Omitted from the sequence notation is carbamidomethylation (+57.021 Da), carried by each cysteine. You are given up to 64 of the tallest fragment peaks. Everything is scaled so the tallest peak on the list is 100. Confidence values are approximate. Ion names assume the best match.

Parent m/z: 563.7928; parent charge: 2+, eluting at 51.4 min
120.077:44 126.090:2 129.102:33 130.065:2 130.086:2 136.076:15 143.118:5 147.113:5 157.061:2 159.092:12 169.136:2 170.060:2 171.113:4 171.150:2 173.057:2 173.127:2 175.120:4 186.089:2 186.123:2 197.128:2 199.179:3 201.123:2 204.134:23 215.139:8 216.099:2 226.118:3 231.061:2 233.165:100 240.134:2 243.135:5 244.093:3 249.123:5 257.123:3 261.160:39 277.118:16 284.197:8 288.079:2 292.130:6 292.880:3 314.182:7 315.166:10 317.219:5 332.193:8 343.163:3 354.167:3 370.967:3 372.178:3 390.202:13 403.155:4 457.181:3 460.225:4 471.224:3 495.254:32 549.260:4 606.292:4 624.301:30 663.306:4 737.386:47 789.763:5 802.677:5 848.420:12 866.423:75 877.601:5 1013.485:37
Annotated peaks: y1 (147.113) | y2 (204.134) | y3 (332.193) | y4 (495.254) | y5 (624.301) | y6 (737.386) | y7 (866.423) | y8 (1013.485) | b2 (261.160) | b3 (390.202) | y1-H2O (129.102) | y1-NH3 (130.086) | y2-H2O (186.123) | y3-H2O (314.182) | y3-NH3 (315.166) | y5-H2O (606.292) | y7-H2O (848.420) | a2 (233.165) | int(EL-CO) (215.139) | int(EL) (243.135) | int(FE-CO) (249.123) | int(FE) (277.118) | int(YQ) (292.130) | int(ELE-H2O) (354.167) | int(ELE) (372.178) | imm Y (136.076)
Top hit: IFELEYQGK
ID confidence: 0.99
Modifications: none
Precursor mass error: +0.4 ppm
Intensity explained: 76%
Backbone bonds with an ion: 8 of 8
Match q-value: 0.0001
Protein: V-type proton ATPase catalytic subunit A (vapA, Q76NM6)
Location: 185-193
Species: Plasmodium falciparum
Neutral mass: 1125.571 Da
Order not shown by the fragments: none

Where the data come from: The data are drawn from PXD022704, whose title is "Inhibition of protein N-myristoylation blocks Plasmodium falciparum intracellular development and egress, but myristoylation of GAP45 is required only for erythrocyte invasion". The sample derives from Plasmodium falciparum 3D7. Conditions of this sample: strain: 3D7; material: schizont-stage parasites (saponin-lysed infected erythrocytes); treatment: vehicle (DMSO); time: 11 hours labelling, 34 to 45 hours post-invasion; medium: RPMI 1640 with Albumax II; extract: YnMyr-labelled proteins, neutravidin enriched. Peptides were generated by digestion with trypsin. Mass spectrometer: Q Exactive.